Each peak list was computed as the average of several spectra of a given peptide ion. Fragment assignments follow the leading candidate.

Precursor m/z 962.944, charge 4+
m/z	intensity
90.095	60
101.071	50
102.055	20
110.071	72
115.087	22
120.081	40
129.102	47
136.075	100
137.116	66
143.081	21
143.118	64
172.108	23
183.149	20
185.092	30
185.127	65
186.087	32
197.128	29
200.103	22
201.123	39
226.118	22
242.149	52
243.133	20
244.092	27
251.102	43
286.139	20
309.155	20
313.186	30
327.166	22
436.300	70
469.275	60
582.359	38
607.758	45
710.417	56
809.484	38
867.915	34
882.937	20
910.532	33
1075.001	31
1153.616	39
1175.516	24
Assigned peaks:
y15++	867.915
y19++	1075.001
b10++	607.758
y1-H2O	129.102
a2	251.102
int(DGI)	286.139
Imm-E	102.055
Imm-H	110.071
Imm-F	120.081
Imm-Y	136.075
Putative IDs:
- DYYHKGYATDIEMIGIEDGIVEFHRNNETTSCK (prob. 60%)

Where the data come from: Derived from Escherichia coli. Precursor fragmentation: HCD.